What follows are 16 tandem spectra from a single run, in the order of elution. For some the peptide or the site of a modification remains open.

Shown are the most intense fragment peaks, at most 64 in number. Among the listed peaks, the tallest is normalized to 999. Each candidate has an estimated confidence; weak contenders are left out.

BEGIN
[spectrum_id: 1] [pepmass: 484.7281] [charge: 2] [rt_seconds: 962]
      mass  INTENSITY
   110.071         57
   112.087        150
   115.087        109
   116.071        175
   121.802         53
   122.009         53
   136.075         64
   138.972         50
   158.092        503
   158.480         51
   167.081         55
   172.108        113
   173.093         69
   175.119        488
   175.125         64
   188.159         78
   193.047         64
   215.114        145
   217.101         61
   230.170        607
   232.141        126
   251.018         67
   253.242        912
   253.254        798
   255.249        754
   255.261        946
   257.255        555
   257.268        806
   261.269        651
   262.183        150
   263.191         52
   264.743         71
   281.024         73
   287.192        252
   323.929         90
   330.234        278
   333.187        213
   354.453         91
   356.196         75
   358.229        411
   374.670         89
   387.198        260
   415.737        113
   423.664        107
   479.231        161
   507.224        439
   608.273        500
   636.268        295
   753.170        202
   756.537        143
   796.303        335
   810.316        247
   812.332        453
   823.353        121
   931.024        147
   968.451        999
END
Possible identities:
  [+229.1629]-GAC[+45.9877]ETGR (confidence 90%)
Ion assignments:
- 112.087: Imm-R-NH3
- 158.092: y1-NH3
- 175.119: y1
- 215.114: y2-NH3
- 230.170: intact tag
- 232.141: y2
- 287.192: b1
- 330.234: a2
- 333.187: y3
- 358.229: b2
- 479.231: a3
- 507.224: b3
- 608.273: a4
- 636.268: b4
- 968.451: parent

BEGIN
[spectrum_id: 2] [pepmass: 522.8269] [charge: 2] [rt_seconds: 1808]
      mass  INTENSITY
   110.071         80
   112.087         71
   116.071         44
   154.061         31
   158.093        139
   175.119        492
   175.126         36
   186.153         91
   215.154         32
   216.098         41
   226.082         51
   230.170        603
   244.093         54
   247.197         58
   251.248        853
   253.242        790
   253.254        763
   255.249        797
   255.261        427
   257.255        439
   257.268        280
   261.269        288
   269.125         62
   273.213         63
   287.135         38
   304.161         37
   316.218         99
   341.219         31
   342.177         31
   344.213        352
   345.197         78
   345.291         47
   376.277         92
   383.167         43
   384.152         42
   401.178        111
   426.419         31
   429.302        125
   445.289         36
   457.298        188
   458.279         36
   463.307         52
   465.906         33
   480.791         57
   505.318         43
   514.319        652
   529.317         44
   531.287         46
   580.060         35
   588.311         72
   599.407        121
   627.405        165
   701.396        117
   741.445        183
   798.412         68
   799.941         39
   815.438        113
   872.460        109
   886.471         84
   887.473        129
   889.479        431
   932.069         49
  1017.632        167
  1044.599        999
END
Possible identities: no confident match

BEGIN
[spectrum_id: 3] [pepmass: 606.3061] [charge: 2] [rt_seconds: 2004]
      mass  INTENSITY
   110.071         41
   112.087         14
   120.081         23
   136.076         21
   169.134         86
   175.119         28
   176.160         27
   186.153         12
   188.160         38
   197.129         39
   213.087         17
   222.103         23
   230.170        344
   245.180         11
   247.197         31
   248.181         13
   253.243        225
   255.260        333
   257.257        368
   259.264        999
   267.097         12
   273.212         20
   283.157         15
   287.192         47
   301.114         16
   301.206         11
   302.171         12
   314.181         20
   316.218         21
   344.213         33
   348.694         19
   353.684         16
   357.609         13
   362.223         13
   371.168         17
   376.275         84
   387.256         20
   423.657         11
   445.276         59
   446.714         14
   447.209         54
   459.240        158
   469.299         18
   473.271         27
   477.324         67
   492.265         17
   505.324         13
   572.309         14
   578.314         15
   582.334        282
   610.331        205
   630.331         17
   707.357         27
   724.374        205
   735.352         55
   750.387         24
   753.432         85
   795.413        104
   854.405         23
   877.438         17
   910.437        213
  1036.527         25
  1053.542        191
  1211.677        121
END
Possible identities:
  [TMT6plex]-GWHNADPVS (confidence 65%)
Ion assignments:
- 110.071: Imm-H
- 230.170: intact tag
- 287.192: b1
- 301.114: NAD internal
- 302.171: y3
- 353.684: b4-H2O++
- 445.276: a2
- 446.714: b6-H2O++
- 447.209: b6-NH3++
- 473.271: b2
- 582.334: a3
- 610.331: b3
- 724.374: b4
- 795.413: b5
- 910.437: b6

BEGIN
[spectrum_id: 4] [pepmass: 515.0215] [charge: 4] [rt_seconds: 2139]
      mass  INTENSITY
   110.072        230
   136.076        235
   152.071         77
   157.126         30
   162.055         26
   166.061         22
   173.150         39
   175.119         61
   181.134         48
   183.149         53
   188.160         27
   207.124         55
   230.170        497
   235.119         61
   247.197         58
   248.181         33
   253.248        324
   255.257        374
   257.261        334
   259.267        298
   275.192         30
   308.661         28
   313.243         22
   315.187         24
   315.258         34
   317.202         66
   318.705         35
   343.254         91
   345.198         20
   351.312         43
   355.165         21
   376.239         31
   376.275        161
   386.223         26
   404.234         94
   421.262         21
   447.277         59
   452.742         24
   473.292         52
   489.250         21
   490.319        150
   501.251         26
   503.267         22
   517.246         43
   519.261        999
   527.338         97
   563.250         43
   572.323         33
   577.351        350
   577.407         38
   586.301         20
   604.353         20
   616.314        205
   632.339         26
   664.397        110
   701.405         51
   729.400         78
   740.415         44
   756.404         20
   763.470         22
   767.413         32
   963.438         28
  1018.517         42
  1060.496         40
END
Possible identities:
  [TMT6plex]-IPSHVPHPSEDSEQLR (confidence 85%)
Matched intensity: 20%
Species: Pisum sativum
Ion assignments:
- 110.072: Imm-H
- 175.119: y1
- 230.170: intact tag
- 315.258: a1
- 343.254: b1
- 527.338: b3
- 632.339: y5
- 664.397: b4
- 763.470: b5
- 963.438: y8
- 1060.496: y9

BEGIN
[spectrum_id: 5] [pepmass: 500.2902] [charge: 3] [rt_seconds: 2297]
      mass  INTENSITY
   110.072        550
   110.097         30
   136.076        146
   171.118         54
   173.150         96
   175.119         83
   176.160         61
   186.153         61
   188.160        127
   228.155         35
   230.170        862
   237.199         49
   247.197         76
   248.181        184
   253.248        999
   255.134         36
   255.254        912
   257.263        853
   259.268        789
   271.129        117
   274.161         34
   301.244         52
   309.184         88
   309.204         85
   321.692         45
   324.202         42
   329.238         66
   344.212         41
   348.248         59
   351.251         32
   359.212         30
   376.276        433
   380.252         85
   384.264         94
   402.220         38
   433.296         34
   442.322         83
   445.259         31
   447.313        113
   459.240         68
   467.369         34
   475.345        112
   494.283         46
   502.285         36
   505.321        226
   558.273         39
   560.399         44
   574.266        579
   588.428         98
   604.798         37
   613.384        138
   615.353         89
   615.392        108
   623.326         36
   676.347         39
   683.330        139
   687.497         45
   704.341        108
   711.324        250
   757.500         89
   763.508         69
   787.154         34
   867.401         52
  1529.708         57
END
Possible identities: not identified

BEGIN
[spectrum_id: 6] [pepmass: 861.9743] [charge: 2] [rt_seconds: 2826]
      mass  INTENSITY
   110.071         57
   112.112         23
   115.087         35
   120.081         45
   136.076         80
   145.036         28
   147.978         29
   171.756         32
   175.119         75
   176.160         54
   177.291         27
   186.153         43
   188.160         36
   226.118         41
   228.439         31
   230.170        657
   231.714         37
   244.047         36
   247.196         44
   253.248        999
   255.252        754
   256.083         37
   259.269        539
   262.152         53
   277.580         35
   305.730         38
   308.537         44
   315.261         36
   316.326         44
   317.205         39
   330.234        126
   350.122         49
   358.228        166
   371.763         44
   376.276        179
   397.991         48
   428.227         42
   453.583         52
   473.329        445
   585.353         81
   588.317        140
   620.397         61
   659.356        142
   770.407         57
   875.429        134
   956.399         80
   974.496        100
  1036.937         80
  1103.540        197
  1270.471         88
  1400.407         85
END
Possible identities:
  [TMT6plex]-QTEASEVEFPK[TMT6plex] (confidence 95%)
Matched intensity: 37%
Species: Pisum sativum
Ion assignments:
- 120.081: Imm-F
- 230.170: intact tag
- 330.234: a1
- 358.228: b1
- 376.276: y1
- 473.329: y2
- 588.317: b3
- 620.397: y3
- 659.356: b4
- 875.429: b6
- 974.496: b7
- 1103.540: b8

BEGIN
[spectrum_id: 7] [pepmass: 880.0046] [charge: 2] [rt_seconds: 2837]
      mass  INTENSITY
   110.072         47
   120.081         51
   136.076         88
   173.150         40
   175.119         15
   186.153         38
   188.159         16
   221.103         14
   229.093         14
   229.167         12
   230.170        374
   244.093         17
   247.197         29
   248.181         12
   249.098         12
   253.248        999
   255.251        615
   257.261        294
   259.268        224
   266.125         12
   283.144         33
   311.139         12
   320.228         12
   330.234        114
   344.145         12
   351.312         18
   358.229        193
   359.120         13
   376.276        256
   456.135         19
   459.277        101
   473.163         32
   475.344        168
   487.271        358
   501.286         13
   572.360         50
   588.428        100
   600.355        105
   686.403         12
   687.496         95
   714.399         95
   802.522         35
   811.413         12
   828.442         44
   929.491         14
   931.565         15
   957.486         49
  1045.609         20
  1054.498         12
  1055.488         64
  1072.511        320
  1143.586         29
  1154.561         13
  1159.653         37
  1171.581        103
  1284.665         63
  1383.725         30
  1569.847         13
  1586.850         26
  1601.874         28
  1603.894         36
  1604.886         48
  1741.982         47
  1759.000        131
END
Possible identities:
  [TMT6plex]-EAAVNDENVVLK[TMT6plex] (confidence 50%)
Ion assignments:
- 230.170: intact tag
- 359.120: NDE internal
- 376.276: y1
- 473.163: NDEN internal
- 501.286: b3
- 572.360: a4
- 588.428: y3
- 600.355: b4
- 686.403: a5
- 687.496: y4
- 714.399: b5
- 811.413: b6-H2O
- 1045.609: y7
- 1054.498: b8-H2O
- 1055.488: b8-NH3
- 1072.511: b8
- 1143.586: a9
- 1154.561: b9-NH3
- 1159.653: y8
- 1171.581: b9
- 1383.725: b11
- 1759.000: parent

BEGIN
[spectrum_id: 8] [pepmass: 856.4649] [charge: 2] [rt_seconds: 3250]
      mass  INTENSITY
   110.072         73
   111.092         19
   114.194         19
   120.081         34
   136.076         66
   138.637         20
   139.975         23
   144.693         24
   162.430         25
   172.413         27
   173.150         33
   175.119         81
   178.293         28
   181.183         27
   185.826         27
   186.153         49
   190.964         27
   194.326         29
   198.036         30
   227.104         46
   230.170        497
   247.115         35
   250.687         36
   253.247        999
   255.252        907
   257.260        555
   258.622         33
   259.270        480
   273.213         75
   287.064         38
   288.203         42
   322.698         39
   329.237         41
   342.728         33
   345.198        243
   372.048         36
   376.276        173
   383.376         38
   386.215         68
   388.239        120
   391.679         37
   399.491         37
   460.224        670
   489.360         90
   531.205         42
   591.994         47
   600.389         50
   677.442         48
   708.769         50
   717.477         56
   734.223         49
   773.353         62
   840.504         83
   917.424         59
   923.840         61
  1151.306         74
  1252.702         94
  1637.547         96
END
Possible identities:
  [TMT6plex]-DDPESVYSTLK[TMT6plex] (confidence 80%)
Ion assignments:
- 136.076: Imm-Y
- 230.170: intact tag
- 345.198: b1
- 376.276: y1
- 460.224: b2
- 489.360: y2
- 677.442: y4
- 773.353: b5
- 840.504: y5
- 1252.702: y9

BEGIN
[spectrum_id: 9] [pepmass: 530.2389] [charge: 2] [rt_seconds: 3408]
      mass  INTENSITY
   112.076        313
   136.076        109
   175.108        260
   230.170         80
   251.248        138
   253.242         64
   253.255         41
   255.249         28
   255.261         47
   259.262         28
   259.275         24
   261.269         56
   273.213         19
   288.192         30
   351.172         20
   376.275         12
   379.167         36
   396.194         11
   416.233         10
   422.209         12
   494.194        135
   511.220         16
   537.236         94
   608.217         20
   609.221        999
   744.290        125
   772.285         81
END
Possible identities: none found

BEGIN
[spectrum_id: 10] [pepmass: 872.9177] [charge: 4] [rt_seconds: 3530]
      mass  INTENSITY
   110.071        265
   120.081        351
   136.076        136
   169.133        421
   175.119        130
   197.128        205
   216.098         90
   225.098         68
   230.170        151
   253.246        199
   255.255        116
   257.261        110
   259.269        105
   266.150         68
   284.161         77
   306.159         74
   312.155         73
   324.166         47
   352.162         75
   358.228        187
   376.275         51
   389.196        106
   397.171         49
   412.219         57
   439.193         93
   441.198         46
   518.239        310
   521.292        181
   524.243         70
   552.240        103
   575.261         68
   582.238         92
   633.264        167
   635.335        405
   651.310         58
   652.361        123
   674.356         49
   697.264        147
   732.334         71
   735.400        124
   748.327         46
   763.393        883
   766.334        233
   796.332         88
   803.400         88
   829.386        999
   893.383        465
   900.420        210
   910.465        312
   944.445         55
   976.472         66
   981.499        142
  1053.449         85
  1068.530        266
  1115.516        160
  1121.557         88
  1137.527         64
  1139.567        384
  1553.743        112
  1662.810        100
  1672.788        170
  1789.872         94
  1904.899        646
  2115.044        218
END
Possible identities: no peptide assigned

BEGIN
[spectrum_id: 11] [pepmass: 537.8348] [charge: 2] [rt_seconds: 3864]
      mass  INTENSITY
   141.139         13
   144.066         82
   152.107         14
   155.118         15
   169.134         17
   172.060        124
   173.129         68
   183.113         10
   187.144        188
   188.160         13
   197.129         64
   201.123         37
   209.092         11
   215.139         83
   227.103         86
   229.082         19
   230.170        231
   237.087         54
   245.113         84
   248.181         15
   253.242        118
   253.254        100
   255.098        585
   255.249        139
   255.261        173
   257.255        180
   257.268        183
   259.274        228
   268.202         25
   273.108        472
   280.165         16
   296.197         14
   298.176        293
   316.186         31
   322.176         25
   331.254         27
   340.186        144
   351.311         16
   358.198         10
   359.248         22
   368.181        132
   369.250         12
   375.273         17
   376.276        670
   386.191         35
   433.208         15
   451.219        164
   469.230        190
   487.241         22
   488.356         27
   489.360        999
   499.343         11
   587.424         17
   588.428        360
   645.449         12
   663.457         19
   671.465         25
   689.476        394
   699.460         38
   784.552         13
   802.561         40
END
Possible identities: none found

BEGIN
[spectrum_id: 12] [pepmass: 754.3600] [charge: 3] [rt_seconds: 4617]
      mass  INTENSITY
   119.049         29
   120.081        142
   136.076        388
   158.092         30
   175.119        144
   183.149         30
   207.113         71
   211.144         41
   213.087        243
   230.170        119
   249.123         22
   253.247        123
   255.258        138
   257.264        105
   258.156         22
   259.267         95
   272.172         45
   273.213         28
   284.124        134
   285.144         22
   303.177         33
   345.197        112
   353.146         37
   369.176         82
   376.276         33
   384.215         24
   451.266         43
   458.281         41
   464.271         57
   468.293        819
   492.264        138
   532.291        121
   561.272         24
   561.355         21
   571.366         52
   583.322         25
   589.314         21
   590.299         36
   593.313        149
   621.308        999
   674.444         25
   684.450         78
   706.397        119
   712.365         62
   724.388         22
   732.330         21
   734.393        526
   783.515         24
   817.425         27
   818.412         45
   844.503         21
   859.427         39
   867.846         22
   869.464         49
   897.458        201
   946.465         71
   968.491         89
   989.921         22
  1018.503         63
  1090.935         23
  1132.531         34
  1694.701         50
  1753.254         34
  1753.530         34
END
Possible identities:
  [TMT6plex]-DFEIYAPDASFEDPLM[Oxidation]R (confidence 90%)
Matched intensity: 75%
Species: Pisum sativum
Ion assignments:
- 120.081: Imm-F
- 136.076: Imm-Y
- 158.092: y1-NH3
- 175.119: y1
- 183.149: PL-CO internal
- 211.144: PL internal
- 213.087: PD internal
- 230.170: intact tag
- 258.156: y2-CH4SO
- 284.124: APD internal
- 345.197: b1
- 464.271: a2
- 468.293: y4-CH4SO
- 492.264: b2
- 532.291: y4
- 583.322: y5-CH4SO
- 593.313: a3
- 621.308: b3
- 706.397: a4
- 712.365: y6-CH4SO
- 734.393: b4
- 859.427: y7-CH4SO
- 869.464: a5
- 897.458: b5
- 946.465: y8-CH4SO
- 968.491: b6
- 1132.531: y10-CH4SO

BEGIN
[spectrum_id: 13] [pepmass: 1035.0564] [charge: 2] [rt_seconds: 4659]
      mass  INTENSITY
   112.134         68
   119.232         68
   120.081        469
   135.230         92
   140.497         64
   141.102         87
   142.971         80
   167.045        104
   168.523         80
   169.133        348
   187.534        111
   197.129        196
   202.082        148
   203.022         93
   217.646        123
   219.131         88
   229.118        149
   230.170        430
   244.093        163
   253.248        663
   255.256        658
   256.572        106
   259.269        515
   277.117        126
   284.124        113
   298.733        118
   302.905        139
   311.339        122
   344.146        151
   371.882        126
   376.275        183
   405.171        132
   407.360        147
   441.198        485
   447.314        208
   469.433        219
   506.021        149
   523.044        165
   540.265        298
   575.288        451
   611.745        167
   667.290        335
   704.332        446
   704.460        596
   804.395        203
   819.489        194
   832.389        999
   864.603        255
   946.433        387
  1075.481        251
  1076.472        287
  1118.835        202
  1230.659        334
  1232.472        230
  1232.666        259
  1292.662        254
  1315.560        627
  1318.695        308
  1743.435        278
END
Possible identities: not identified

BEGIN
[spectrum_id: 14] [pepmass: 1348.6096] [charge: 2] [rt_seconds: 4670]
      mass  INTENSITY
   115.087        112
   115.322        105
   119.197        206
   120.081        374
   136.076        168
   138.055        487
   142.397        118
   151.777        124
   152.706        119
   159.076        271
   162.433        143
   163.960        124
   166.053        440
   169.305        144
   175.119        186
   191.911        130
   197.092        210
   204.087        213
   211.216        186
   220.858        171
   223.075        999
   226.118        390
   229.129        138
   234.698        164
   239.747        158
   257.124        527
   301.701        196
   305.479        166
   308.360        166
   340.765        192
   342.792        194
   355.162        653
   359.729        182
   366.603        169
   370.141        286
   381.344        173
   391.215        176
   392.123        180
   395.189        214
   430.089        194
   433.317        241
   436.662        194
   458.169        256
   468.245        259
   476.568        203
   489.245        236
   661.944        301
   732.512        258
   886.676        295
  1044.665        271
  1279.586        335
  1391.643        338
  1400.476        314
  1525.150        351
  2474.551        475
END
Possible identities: no confident match

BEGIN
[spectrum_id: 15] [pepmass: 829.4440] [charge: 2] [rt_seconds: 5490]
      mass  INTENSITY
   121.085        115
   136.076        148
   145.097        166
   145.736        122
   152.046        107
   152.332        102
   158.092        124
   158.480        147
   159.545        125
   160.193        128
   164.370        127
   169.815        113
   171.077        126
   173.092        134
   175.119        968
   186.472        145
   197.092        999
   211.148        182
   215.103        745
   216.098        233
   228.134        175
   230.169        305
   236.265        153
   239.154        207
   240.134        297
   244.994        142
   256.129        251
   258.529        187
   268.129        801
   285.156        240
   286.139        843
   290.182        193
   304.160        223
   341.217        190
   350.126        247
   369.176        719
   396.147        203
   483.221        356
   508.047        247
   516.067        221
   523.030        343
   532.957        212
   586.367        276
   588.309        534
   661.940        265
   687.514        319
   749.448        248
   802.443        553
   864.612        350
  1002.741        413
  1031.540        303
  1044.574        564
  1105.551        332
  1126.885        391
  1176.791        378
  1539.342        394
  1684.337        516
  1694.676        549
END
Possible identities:
  [Acetyl]-ATATNLLETLGNLER (confidence 90%)
Matched intensity: 47%
Species: Pisum sativum
Ion assignments:
- 145.097: TA-CO internal
- 158.092: y1-NH3
- 173.092: TA internal
- 175.119: y1
- 197.092: b2-H2O
- 215.103: b2
- 216.098: TN internal
- 228.134: NL internal
- 268.129: b3-H2O
- 285.156: LGN internal
- 286.139: b3
- 304.160: y2
- 341.217: NLL internal
- 369.176: b4-H2O
- 483.221: b5-H2O
- 588.309: y5
- 802.443: y7
- 1044.574: y9

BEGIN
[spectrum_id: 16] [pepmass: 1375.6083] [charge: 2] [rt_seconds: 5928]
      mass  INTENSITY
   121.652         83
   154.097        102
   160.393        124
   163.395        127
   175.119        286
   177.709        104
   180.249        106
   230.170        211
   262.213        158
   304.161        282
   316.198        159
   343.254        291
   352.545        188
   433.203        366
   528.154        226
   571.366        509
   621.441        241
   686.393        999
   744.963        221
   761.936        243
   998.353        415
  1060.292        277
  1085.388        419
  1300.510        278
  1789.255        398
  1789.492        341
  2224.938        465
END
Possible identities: no reliable match

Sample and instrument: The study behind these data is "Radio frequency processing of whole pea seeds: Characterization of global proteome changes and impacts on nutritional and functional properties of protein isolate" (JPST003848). The sample originates from Lathyrus oleraceus subsp. oleraceus. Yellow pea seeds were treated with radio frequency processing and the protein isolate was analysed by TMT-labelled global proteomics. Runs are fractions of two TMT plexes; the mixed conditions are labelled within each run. Sample details: material: seed protein isolate. Proteolytic enzyme: trypsin. Measured on Q Exactive.